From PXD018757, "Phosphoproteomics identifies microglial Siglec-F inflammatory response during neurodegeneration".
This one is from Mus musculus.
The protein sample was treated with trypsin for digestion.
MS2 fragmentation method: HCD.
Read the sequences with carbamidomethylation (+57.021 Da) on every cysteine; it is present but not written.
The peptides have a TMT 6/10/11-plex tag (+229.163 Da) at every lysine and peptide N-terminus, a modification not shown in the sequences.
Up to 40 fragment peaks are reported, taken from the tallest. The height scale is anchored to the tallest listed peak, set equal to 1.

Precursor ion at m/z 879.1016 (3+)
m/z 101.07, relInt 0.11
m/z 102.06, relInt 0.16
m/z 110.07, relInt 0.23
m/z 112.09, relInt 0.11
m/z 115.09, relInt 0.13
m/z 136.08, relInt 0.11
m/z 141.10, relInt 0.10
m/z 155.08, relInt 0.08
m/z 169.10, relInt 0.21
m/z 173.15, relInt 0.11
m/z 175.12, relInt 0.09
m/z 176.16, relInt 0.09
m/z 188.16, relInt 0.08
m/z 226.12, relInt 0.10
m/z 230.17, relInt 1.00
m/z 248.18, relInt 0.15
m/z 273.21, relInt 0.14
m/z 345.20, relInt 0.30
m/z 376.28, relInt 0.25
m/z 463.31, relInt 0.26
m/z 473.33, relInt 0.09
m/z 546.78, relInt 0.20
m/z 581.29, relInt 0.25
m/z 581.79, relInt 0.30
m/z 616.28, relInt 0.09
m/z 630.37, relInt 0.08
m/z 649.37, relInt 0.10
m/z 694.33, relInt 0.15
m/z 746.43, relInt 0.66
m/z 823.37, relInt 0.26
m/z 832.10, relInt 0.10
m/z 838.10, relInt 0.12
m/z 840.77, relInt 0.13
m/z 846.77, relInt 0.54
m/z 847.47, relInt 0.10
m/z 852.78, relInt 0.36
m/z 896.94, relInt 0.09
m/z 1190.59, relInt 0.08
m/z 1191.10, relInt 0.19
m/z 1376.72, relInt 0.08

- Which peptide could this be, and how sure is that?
  DYGEELRS[Phospho]PMTSLTPGESK (0.98)

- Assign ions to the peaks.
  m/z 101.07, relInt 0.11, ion unassigned
m/z 102.06, relInt 0.16, ion E immonium
m/z 110.07, relInt 0.23, ion unassigned
m/z 112.09, relInt 0.11, ion R-17 immonium
m/z 115.09, relInt 0.13, ion unassigned
m/z 136.08, relInt 0.11, ion Y immonium
m/z 141.10, relInt 0.10, ion unassigned
m/z 155.08, relInt 0.08, ion unassigned
m/z 169.10, relInt 0.21, ion unassigned
m/z 173.15, relInt 0.11, ion unassigned
m/z 175.12, relInt 0.09, ion unassigned
m/z 176.16, relInt 0.09, ion unassigned
m/z 188.16, relInt 0.08, ion unassigned
m/z 226.12, relInt 0.10, ion unassigned
m/z 230.17, relInt 1.00, ion tag ion
m/z 248.18, relInt 0.15, ion unassigned
m/z 273.21, relInt 0.14, ion unassigned
m/z 345.20, relInt 0.30, ion b1
m/z 376.28, relInt 0.25, ion y1
m/z 463.31, relInt 0.26, ion y2
m/z 473.33, relInt 0.09, ion unassigned
m/z 546.78, relInt 0.20, ion b7^2
m/z 581.29, relInt 0.25, ion b8-98^2
m/z 581.79, relInt 0.30, ion b8-98^2 M+1
m/z 616.28, relInt 0.09, ion unassigned
m/z 630.37, relInt 0.08, ion unassigned
m/z 649.37, relInt 0.10, ion y4
m/z 694.33, relInt 0.15, ion b4
m/z 746.43, relInt 0.66, ion y5
m/z 823.37, relInt 0.26, ion b5
m/z 832.10, relInt 0.10, ion unassigned
m/z 838.10, relInt 0.12, ion unassigned
m/z 840.77, relInt 0.13, ion unassigned
m/z 846.77, relInt 0.54, ion unassigned
m/z 847.47, relInt 0.10, ion y6
m/z 852.78, relInt 0.36, ion unassigned
m/z 896.94, relInt 0.09, ion unassigned
m/z 1190.59, relInt 0.08, ion unassigned
m/z 1191.10, relInt 0.19, ion unassigned
m/z 1376.72, relInt 0.08, ion y11

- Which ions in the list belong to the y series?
  y1, y2, y4, y5, y6 and y11.